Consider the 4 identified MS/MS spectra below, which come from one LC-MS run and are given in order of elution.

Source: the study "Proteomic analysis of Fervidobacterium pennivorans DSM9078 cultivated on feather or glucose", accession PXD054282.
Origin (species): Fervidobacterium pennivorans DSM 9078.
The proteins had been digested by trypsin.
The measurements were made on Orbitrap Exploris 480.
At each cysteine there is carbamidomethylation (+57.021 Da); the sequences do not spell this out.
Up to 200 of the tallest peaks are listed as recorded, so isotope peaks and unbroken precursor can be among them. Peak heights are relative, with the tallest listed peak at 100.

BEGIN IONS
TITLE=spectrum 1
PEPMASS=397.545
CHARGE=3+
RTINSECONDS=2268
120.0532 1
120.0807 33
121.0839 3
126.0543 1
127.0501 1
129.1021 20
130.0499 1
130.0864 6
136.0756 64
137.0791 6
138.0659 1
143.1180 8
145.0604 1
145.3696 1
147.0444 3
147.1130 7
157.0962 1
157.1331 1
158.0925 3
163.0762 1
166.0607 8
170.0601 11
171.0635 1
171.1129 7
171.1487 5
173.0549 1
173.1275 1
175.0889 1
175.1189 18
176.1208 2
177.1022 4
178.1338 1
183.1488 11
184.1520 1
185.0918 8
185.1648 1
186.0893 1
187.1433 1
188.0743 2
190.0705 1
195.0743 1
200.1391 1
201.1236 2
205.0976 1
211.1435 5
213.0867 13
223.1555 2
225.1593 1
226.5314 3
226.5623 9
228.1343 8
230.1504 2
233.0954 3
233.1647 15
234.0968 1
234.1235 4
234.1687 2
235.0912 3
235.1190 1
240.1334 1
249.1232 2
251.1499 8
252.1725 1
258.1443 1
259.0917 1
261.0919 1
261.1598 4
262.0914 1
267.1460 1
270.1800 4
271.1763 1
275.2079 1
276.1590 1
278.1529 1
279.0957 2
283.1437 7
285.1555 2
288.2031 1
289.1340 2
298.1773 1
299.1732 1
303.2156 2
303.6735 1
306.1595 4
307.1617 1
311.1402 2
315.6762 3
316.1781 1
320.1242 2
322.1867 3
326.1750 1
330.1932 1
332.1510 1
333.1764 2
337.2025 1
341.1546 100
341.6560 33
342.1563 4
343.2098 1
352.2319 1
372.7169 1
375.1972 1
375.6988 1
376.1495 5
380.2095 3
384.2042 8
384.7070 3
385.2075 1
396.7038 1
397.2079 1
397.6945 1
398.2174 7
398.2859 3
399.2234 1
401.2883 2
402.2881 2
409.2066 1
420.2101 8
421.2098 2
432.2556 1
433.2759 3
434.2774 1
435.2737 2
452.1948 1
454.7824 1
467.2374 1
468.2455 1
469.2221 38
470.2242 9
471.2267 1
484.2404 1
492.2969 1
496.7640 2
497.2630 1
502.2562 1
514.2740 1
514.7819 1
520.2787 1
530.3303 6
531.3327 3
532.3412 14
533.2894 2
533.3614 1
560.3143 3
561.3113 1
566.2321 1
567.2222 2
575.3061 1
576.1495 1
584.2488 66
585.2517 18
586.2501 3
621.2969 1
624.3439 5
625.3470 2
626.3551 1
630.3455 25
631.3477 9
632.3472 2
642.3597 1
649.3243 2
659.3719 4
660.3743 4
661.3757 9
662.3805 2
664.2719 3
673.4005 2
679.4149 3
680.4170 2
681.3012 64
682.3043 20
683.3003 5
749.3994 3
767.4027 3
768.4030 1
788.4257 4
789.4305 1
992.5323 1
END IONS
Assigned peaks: 147.11 (y1 +K) | 276.16 (y2 +E) | 333.18 (y3 +G) | 420.21 (y4 +S) | 533.29 (y5 +I) | 267.15 (y5 2+) | 630.35 (y6 +P) | 315.68 (y6 2+) | 767.40 (y7 +H) | 384.20 (y7 2+) | 514.27 (y9 2+ +FI) | 311.14 (b2 +YF) | 129.10 (y1-H2O) | 130.09 (y1-NH3) | 258.14 (y2-H2O) | 749.40 (y7-H2O) | 375.20 (y7-H2O 2+) | 283.14 (a2) | 298.18 (internal PIS) | 398.22 (internal FIH) | 484.24 (internal PISGE) | 120.08 (F immonium) | 136.08 (Y immonium) | 121.08 (F immonium isotope) | 137.08 (Y immonium isotope) | 316.18 (y6 2+ isotope) | 375.70 (y7-H2O 2+ isotope) | 384.71 (y7 2+ isotope) | 385.21 (y7 2+ 2nd isotope) | 399.22 (internal FIH isotope) | 421.21 (y4 isotope) | 768.40 (y7 isotope)
Candidate: YFIHPISGEK [almost certain, 99%]
Modified residues: none; Share of listed intensity explained: 24%
Probable co-eluting peptide: VVGFDIQEKR [z=3] - 175.12 (y1) | 303.22 (y2) | 432.26 (y3) | 560.31 (y4) | 631.35 (b6) | 673.40 (y5) | 788.43 (y6)

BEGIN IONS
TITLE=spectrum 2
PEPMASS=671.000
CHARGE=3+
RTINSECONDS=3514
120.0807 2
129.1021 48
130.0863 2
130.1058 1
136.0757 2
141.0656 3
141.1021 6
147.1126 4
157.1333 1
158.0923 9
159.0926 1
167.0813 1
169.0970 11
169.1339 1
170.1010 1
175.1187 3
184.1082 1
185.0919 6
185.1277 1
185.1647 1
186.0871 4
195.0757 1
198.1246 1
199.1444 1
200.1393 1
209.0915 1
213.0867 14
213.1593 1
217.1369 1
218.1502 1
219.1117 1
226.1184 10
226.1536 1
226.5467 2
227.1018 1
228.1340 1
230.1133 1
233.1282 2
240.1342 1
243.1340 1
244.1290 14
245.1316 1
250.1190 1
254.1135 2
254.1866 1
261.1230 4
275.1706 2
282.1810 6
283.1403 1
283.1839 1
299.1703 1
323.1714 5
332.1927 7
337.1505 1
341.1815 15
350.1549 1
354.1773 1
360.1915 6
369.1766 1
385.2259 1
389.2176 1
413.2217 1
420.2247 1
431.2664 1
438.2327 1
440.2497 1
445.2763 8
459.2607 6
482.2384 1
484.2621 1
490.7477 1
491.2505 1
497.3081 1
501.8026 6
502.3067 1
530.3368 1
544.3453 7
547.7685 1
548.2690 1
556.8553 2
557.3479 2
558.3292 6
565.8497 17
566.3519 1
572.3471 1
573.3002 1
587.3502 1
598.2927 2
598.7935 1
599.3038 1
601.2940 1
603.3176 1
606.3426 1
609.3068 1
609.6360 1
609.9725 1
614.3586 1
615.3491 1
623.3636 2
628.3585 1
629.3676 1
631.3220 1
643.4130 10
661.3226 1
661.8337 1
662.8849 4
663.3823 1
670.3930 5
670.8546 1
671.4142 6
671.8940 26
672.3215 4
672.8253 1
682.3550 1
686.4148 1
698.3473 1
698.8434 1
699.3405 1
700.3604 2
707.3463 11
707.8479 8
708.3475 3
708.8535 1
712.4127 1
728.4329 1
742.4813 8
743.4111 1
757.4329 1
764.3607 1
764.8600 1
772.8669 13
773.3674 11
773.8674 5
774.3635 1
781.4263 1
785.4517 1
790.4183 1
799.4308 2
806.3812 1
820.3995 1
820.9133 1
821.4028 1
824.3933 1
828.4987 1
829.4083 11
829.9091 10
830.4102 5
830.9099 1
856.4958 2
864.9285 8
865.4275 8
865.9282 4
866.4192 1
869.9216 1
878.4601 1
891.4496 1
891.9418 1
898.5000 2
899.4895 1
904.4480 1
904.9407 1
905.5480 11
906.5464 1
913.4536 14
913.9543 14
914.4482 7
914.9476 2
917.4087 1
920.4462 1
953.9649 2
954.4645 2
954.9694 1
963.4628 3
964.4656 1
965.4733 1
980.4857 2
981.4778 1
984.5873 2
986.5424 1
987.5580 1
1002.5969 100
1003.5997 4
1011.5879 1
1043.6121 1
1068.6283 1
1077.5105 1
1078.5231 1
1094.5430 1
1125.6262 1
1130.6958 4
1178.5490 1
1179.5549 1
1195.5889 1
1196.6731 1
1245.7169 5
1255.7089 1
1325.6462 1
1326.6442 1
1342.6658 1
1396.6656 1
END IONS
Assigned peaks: 175.12 (y1 +R) | 980.49 (y8) | 490.75 (y8 2+) | 547.77 (y9 2+ +N) | 1195.59 (y10 +T) | 707.35 (y12 2+ +AF) | 772.87 (y13 2+ +M) | 829.41 (y14 2+ +L) | 864.93 (y15 2+ +A) | 913.45 (y16 2+ +P) | 609.31 (y16 3+) | 186.09 (b2 +NA) | 283.14 (b3 +P) | 354.18 (b4 +A) | 963.46 (y8-NH3) | 482.24 (y8-NH3 2+) | 1077.51 (y9-NH3) | 1178.55 (y10-NH3) | 1396.67 (y12-NH3) | 698.35 (y12-H2O 2+) | 820.40 (y14-H2O 2+) | 904.45 (y16-H2O 2+) | 904.94 (y16-NH3 2+) | 337.15 (b4-NH3) | 158.09 (a2) | 120.08 (F immonium) | 136.08 (Y immonium) | 491.25 (y8 2+ isotope) | 548.27 (y9 2+ isotope) | 609.64 (y16 3+ isotope) | 609.97 (y16 3+ 2nd isotope) | 698.84 (y12-H2O 2+ isotope) | 699.34 (y12-H2O 2+ 2nd isotope) | 707.85 (y12 2+ isotope) | 708.35 (y12 2+ 2nd isotope) | 708.85 (y12 2+ 3rd isotope) | 773.37 (y13 2+ isotope) | 773.87 (y13 2+ 2nd isotope) | 774.36 (y13 2+ 3rd isotope) | 829.91 (y14 2+ isotope) | 830.41 (y14 2+ 2nd isotope) | 830.91 (y14 2+ 3rd isotope) | 865.43 (y15 2+ isotope) | 865.93 (y15 2+ 2nd isotope) | 913.95 (y16 2+ isotope) | 914.45 (y16 2+ 2nd isotope) | 914.95 (y16 2+ 3rd isotope) | 964.47 (y8-NH3 isotope) | 965.47 (y8-NH3 2nd isotope) | 1078.52 (y9-NH3 isotope) | 1179.55 (y10-NH3 isotope)
Candidate: NAPALMAFTNPSTNSYRR [highly likely, 90%]
Modified residues: none; Share of listed intensity explained: 27%

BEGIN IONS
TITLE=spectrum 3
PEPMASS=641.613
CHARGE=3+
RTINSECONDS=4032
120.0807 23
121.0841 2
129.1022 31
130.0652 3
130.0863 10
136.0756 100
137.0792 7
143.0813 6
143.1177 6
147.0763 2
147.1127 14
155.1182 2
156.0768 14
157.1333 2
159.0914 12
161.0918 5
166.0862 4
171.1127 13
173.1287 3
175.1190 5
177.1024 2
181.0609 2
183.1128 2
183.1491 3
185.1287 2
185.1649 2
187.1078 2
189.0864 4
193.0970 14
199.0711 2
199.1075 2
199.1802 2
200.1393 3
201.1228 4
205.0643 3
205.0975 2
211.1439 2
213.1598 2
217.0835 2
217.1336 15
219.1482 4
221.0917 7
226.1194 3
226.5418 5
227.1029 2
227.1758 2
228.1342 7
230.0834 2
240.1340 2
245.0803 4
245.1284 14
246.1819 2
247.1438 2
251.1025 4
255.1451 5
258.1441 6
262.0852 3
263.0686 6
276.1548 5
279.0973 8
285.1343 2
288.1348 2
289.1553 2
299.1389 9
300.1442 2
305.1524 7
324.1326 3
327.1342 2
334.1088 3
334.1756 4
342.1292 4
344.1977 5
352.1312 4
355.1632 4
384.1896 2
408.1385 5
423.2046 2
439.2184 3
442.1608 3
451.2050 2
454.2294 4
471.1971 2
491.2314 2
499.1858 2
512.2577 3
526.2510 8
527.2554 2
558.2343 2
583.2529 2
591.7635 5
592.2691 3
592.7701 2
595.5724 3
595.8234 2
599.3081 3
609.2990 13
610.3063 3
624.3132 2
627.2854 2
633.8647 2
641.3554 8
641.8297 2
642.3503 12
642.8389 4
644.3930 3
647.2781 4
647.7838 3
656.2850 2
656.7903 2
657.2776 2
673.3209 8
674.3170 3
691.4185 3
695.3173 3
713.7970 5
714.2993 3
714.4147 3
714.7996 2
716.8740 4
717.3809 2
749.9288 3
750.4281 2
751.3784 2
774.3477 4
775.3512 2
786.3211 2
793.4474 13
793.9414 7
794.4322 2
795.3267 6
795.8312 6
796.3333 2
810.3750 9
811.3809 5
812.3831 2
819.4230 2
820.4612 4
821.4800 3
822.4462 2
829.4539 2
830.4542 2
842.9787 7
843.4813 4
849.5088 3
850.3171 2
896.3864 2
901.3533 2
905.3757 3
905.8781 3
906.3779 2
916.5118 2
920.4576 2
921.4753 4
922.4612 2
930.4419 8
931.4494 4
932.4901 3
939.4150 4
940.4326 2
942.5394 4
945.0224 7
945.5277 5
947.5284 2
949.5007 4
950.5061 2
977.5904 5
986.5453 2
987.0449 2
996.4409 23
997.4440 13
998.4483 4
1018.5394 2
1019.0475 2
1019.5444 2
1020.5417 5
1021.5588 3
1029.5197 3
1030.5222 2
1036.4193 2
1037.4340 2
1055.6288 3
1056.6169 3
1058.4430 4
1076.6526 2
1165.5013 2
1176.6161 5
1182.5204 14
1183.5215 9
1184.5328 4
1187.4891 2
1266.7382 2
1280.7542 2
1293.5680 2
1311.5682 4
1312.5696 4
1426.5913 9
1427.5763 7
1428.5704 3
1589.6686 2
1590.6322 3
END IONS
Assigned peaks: 147.11 (y1 +K) | 276.15 (y2 +E) | 439.22 (y3 +Y) | 526.25 (y4 +S) | 673.32 (y5 +F) | 810.38 (y6 +H) | 939.42 (y7 +E) | 996.44 (y8 +G) | 1182.52 (y9 +W) | 591.76 (y9 2+) | 1311.57 (y10 +E) | 656.29 (y10 2+) | 1426.59 (y11 +D) | 713.80 (y11 2+) | 795.33 (y12 2+ +Y) | 905.38 (y14 2+ +GY) | 171.11 (b2 +IG) | 334.18 (b3 +Y) | 129.10 (y1-H2O) | 130.09 (y1-NH3) | 258.14 (y2-H2O) | 1165.50 (y9-NH3) | 583.25 (y9-NH3 2+) | 647.28 (y10-H2O 2+) | 786.32 (y12-H2O 2+) | 143.12 (a2) | 193.10 (internal GY-CO) | 221.09 (internal GY) | 251.10 (internal SY) | 279.10 (internal YD) | 285.13 (internal HF) | 299.14 (internal YY-CO) | 324.13 (internal GEH) | 327.13 (internal YY) | 408.14 (internal YDE) | 442.16 (internal YYD) | 471.20 (internal GEHF) | 499.19 (internal GYYD) | 120.08 (F immonium) | 136.08 (Y immonium) | 159.09 (W immonium) | 121.08 (F immonium isotope) | 137.08 (Y immonium isotope) | 300.14 (internal YY-CO isotope) | 527.26 (y4 isotope) | 592.27 (y9 2+ isotope) | 592.77 (y9 2+ 2nd isotope) | 647.78 (y10-H2O 2+ isotope) | 656.79 (y10 2+ isotope) | 714.30 (y11 2+ isotope) | 714.80 (y11 2+ 2nd isotope) | 795.83 (y12 2+ isotope) | 796.33 (y12 2+ 2nd isotope) | 811.38 (y6 isotope) | 812.38 (y6 2nd isotope) | 905.88 (y14 2+ isotope) | 906.38 (y14 2+ 2nd isotope) | 997.44 (y8 isotope) | 998.45 (y8 2nd isotope) | 1183.52 (y9 isotope) | 1184.53 (y9 2nd isotope) | 1312.57 (y10 isotope)
Candidate: IGYYDEWGEHFSYEK [almost certain, 99%]
Modified residues: none; Share of listed intensity explained: 50%

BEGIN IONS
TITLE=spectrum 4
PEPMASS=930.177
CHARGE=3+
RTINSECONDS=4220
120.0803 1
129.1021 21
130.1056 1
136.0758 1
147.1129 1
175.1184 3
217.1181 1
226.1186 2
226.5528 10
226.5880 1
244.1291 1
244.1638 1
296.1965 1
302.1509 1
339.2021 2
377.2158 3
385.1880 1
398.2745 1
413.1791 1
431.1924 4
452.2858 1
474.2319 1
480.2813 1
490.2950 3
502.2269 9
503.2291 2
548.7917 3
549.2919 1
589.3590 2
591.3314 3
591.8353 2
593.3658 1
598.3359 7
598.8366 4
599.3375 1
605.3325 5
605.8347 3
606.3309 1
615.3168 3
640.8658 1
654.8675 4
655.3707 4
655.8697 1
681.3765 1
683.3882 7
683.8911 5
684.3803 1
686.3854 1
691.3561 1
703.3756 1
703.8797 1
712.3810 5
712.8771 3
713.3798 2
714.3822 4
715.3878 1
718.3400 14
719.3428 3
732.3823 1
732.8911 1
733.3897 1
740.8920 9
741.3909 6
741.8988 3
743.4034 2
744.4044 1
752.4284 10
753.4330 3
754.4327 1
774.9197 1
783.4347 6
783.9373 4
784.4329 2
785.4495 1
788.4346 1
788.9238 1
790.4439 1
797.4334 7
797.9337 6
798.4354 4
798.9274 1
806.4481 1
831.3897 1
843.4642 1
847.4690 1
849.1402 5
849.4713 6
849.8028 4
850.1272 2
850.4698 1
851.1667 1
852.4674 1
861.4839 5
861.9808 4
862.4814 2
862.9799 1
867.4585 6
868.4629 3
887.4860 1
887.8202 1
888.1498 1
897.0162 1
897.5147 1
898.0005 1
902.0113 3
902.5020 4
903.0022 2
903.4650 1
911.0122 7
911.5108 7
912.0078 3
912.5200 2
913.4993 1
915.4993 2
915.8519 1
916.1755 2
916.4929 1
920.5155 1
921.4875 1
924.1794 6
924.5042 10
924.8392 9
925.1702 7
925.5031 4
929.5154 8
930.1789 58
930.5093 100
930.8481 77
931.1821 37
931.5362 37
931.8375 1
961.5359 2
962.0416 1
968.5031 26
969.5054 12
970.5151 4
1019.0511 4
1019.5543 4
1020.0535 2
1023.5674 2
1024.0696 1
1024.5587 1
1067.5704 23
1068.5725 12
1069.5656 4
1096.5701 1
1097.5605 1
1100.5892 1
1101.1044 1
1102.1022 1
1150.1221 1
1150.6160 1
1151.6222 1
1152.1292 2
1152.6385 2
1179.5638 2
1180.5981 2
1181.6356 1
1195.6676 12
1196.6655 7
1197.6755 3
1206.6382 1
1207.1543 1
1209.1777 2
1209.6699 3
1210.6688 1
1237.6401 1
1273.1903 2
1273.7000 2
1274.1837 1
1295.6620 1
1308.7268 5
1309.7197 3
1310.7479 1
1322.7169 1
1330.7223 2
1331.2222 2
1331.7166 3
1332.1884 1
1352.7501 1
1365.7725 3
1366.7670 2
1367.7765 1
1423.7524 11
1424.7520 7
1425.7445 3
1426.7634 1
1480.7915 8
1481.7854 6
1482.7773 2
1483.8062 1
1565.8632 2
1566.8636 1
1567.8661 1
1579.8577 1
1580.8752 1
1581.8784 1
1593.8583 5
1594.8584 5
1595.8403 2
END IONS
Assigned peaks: 175.12 (y1 +R) | 377.22 (y3 +TT) | 490.30 (y4 +I) | 589.36 (y5 +V) | 752.43 (y6 +Y) | 867.46 (y7 +D) | 1067.57 (y9 +VT) | 1195.67 (y10 +K) | 598.34 (y10 2+) | 1365.77 (y12 +GI) | 683.39 (y12 2+) | 1579.86 (y14 +VD) | 790.44 (y14 2+) | 1023.57 (y18 2+) | 1152.13 (y20 2+ +TR) | 1273.19 (y22 2+ +EI) | 849.14 (y22 3+) | 1330.72 (y23 2+ +D) | 244.13 (b2 +KD) | 743.40 (b6) | 968.50 (b8 +PQ) | 1096.57 (b9 +Q) | 548.79 (b9 2+) | 1209.67 (b10 +L) | 605.33 (b10 2+) | 1308.73 (b11 +V) | 654.87 (b11 2+) | 1423.75 (b12 +D) | 712.38 (b12 2+) | 1480.79 (b13 +G) | 740.89 (b13 2+) | 1593.86 (b14 +I) | 797.43 (b14 2+) | 861.48 (b15 2+ +K) | 911.01 (b16 2+ +V) | 961.54 (b17 2+ +T) | 1019.05 (b18 2+ +D) | 1100.59 (b19 2+ +Y) | 1150.12 (b20 2+ +V) | 226.12 (b2-H2O) | 703.38 (b12-H2O 2+) | 732.38 (b13-NH3 2+) | 788.43 (b14-H2O 2+) | 788.92 (b14-NH3 2+) | 852.47 (b15-H2O 2+) | 902.01 (b16-H2O 2+) | 902.50 (b16-NH3 2+) | 1068.57 (a9) | 1565.86 (a14) | 924.18 (p-H2O 3+) | 930.18 (p 3+) | 398.27 (internal GIKV) | 136.08 (Y immonium) | 549.29 (b9 2+ isotope) | 598.84 (y10 2+ isotope) | 599.34 (y10 2+ 2nd isotope) | 605.83 (b10 2+ isotope) | 606.33 (b10 2+ 2nd isotope) | 655.37 (b11 2+ isotope) | 655.87 (b11 2+ 2nd isotope) | 683.89 (y12 2+ isotope) | 703.88 (b12-H2O 2+ isotope) | 712.88 (b12 2+ isotope) | 713.38 (b12 2+ 2nd isotope) | 741.39 (b13 2+ isotope) | 741.90 (b13 2+ 2nd isotope) | 744.40 (b6 isotope) | 753.43 (y6 isotope) | 754.43 (y6 2nd isotope) | 797.93 (b14 2+ isotope) | 798.44 (b14 2+ 2nd isotope) | 849.47 (y22 3+ isotope) | 849.80 (y22 3+ 2nd isotope) | 861.98 (b15 2+ isotope) | 862.48 (b15 2+ 2nd isotope) | 862.98 (b15 2+ 3rd isotope) | 868.46 (y7 isotope) | 903.00 (b16-NH3 2+ isotope) | 911.51 (b16 2+ isotope) | 912.01 (b16 2+ 2nd isotope) | 930.51 (p 3+ isotope) | 930.85 (p 3+ 2nd isotope) | 931.18 (p 3+ 3rd isotope) | 962.04 (b17 2+ isotope) | 969.51 (b8 isotope) | 970.52 (b8 2nd isotope) | 1019.55 (b18 2+ isotope) | 1020.05 (b18 2+ 2nd isotope) | 1024.07 (y18 2+ isotope) | 1150.62 (b20 2+ isotope) | 1152.64 (y20 2+ isotope) | 1196.67 (y10 isotope) | 1197.68 (y10 2nd isotope) | 1210.67 (b10 isotope) | 1273.70 (y22 2+ isotope) | 1309.72 (b11 isotope) | 1331.22 (y23 2+ isotope) | 1331.72 (y23 2+ 2nd isotope) | 1366.77 (y12 isotope) | 1367.78 (y12 2nd isotope) | 1424.75 (b12 isotope) | 1425.74 (b12 2nd isotope) | 1481.79 (b13 isotope) | 1482.78 (b13 2nd isotope) | 1566.86 (a14 isotope) | 1567.87 (a14 2nd isotope) | 1594.86 (b14 isotope)
Candidate: KDEITRPQQLVDGIKVTDYVITTR [almost certain, 99%]
Modified residues: none; Share of listed intensity explained: 73%